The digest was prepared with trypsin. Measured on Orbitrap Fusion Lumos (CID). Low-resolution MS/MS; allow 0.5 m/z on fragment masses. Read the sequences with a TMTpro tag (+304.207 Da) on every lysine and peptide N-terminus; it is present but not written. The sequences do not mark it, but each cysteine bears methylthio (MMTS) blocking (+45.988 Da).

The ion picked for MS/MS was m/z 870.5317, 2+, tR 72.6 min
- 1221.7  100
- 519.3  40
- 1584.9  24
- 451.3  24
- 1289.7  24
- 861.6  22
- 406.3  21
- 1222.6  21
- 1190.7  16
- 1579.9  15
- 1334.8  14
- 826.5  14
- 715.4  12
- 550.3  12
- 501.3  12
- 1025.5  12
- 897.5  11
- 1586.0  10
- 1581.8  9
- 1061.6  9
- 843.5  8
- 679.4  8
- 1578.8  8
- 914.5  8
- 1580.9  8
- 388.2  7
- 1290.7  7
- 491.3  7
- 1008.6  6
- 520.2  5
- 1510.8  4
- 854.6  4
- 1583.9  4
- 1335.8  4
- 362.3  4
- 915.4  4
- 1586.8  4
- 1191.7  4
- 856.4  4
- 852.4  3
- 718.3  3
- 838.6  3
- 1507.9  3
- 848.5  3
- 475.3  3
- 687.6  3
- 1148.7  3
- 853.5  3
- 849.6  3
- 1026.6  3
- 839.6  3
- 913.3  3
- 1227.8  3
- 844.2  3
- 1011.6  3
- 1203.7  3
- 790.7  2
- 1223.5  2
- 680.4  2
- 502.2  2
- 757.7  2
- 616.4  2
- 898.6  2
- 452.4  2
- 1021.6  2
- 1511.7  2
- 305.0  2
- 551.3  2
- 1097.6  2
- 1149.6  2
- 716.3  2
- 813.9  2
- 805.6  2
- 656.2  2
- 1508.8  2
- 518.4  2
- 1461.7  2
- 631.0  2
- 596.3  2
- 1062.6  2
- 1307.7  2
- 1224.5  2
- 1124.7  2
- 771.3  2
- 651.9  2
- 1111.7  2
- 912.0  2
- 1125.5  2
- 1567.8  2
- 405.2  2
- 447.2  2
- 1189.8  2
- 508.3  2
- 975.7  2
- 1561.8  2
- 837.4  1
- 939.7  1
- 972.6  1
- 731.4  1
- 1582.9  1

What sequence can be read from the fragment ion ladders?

Since the precursor at m/z 870.5317 has charge 2+, its neutral mass is 1739.049 Da.

The y ions, taken from the C-terminus, build up from water plus a proton (19.018):
y1 451.3: +432.3 = K(+304.21)
y2 550.3: +99.0 = V
y3 679.4: +129.1 = E
y4 826.5: +147.1 = F
y5 897.5: +71.0 = A
y6 1025.5: +128.0 = Q
y8 1221.7: +196.2 = perhaps P + V (order unknown)
y9 1334.8: +113.1 = L/I
How far from the last y ion to MH+? 405.3 = T with the terminal +304.21

Beginning at a proton (1.007), read the b ions from the N-terminus:
b1 406.3: +405.3 = T with the terminal +304.21
b2 519.3: +113.0 = L/I
b3 616.4: +97.1 = P
b4 715.4: +99.0 = V
b5 843.5: +128.1 = Q
b6 914.5: +71.0 = A
b7 1061.6: +147.1 = F
b8 1190.7: +129.1 = E
b9 1289.7: +99.0 = V
The gap from the last b ion to the whole peptide (MH+, less water) is 432.3, which corresponds to K(+304.21)

TIPVQAFEVK matches; calculated mass 1739.048 Da. The mass differences alone cannot distinguish L from I.

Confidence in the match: 99%
Identified fragments: 451.3 y1; 550.3 y2; 679.4 y3; 826.5 y4; 897.5 y5; 1025.5 y6; 1221.7 y8; 1334.8 y9; 406.3 b1; 519.3 b2; 616.4 b3; 715.4 b4; 843.5 b5; 914.5 b6; 1061.6 b7; 1190.7 b8; 1289.7 b9; 1008.6 y6-NH3; 1203.7 y8-H2O; 501.3 b2-H2O; 491.3 a2; 687.6 a4; 861.6 prec-H2O++; 452.4 y1 isotope; 502.2 b2-H2O isotope; 520.2 b2 isotope; 551.3 y2 isotope; 680.4 y3 isotope; 716.3 b4 isotope; 898.6 y5 isotope; 915.4 b6 isotope; 1026.6 y6 isotope; 1062.6 b7 isotope; 1191.7 b8 isotope; 1222.6 y8 isotope; 1290.7 b9 isotope; 1335.8 y9 isotope